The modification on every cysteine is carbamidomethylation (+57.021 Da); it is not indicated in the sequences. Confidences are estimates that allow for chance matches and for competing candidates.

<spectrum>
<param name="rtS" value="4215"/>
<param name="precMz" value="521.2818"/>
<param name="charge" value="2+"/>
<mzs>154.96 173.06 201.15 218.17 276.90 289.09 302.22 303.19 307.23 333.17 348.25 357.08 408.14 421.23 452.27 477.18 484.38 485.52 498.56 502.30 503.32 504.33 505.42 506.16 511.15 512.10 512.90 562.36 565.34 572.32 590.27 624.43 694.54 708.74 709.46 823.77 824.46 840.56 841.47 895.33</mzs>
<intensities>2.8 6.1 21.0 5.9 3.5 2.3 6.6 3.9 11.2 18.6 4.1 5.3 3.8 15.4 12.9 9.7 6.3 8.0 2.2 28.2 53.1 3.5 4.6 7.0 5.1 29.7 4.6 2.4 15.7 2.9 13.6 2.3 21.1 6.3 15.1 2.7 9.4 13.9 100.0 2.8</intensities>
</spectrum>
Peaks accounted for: 173.06: a2 | 201.15: b2 | 421.23: y7^2+ | 452.27: y4 | 477.18: b4 | 512.10: precursor-H2O^2+ | 562.36: a5 | 565.34: y5 | 572.32: b5-H2O | 590.27: b5 | 694.54: y6 | 824.46: y7-NH3 | 841.47: y7
Call: AEFEILDAK[+6.0201] (secure)
Theoretical neutral mass: 1040.5486 Da | Precursor mass error: +0.5 ppm | Intensity explained: 53% | Bond coverage: 4 of 8 | Organism: Saccharomyces cerevisiae | Neutral mass: 1040.549 Da | Order not shown by the fragments: A1-E2, L6-K9

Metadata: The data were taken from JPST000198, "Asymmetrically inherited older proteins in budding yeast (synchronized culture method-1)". Sampled organism(s): Saccharomyces cerevisiae. The study looks for older proteins that are asymmetrically kept by budding yeast mother cells during division. Cells were synchronized in G1 with alpha-factor mating pheromone, then grown through one cycle while newly made proteins were labelled with a stable isotope amino acid. Mother and daughter cells were then separated and analysed in three datasets, each split into fractions. Conditions of this sample: material: daughter cells; treatment: alpha-factor synchronization; time: one cell cycle after G1 release; fraction: fraction 2. Peptides were generated by digestion with trypsin. Source instrument: LTQ Orbitrap. The fragment scans are low resolution (about ±0.5 m/z).